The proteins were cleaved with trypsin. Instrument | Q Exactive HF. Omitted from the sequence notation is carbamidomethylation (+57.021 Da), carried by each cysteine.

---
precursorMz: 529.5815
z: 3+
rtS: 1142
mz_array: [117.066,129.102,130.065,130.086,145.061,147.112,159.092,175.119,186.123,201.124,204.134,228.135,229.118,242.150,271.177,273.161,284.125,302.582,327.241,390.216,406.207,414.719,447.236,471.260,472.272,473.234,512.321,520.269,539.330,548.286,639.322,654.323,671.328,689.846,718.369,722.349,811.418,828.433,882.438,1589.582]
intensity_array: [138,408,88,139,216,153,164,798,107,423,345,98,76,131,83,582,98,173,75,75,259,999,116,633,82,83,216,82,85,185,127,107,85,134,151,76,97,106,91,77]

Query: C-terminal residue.
Lysine, symbol K.

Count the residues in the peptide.
The peptide is 14 residues long.

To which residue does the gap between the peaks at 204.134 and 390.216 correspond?
The step is 186.082; tryptophan (W) has residue mass 186.079 and matches it.

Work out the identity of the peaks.
117.066 (a2+), 129.102 (y1-H2O+), 130.086 (y1-NH3+), 145.061 (b2+), 147.112 (y1+), 159.092 (Imm-W), 186.123 (y2-H2O+), 204.134 (y2+), 390.216 (y3+), 447.236 (y4+), 548.286 (y5+), 639.322 (y11-CH4SO++), 671.328 (y11++)

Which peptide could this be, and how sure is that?
1. SGTLREM[Oxidation]TM[Oxidation]TGWGK: 99%